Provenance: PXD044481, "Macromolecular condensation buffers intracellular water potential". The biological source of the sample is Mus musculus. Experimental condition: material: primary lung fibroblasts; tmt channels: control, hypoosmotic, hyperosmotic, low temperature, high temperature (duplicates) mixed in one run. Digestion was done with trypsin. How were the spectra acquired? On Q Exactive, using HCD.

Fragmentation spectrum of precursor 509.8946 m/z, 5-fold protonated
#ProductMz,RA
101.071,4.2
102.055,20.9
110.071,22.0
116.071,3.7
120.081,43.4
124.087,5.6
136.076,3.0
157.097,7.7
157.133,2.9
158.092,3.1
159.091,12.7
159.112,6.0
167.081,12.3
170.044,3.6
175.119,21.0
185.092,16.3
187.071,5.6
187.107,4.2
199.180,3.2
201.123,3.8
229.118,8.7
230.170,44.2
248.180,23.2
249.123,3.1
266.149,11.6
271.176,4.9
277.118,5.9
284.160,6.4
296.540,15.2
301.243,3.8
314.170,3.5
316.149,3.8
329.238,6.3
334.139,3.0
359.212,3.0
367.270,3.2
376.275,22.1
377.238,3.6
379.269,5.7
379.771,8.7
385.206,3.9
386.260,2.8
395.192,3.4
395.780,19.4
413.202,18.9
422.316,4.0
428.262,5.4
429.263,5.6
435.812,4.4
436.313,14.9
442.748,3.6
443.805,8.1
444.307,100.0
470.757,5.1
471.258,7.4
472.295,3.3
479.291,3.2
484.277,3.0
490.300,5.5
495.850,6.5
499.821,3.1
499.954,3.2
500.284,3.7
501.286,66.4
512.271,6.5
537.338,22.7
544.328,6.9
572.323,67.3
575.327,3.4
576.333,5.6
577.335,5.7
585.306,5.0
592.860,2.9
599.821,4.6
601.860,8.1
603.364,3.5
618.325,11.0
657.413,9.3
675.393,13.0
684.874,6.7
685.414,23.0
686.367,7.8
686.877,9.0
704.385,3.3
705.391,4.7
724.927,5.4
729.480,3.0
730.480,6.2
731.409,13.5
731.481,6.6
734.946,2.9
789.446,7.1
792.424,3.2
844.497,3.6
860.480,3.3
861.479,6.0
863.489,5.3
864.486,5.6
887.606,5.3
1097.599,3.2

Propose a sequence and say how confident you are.
[TMT6plex]-VGDAIPSVEVFEGEPGK[TMT6plex]K[TMT6plex] (0.99)

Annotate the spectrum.
y1+ at 376.28, y2++ at 367.27, y3++ at 395.78, y4+ at 887.61, y4++ at 444.31, y4+++ at 296.54, y6++ at 537.34, y7++ at 601.86, y8++ at 675.39, y9++ at 724.93, y10++ at 789.45, b1+ at 329.24, b2+ at 386.26, b3+ at 501.29, b4+ at 572.32, b9+ at 1097.60, y5-H2O++ at 499.82, y7-H2O++ at 592.86, a1+ at 301.24, a4+ at 544.33, int PS-CO at 157.10, int SV-CO at 159.11, int PS-H2O at 167.08, int PS at 185.09, int DA at 187.07, int SV at 187.11, int VE-CO at 201.12, int VE at 229.12, int FE-CO at 249.12, int PSV-H2O at 266.15, int FE at 277.12, int PSV at 284.16, int SVE at 316.15, int FEG at 334.14, int PSVE at 413.20, int PSVEV at 512.27, immonium E at 102.06, immonium F at 120.08, cleaved tag at 230.17

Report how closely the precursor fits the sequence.
Theoretical m/z 509.8954; mass error -1.6 ppm.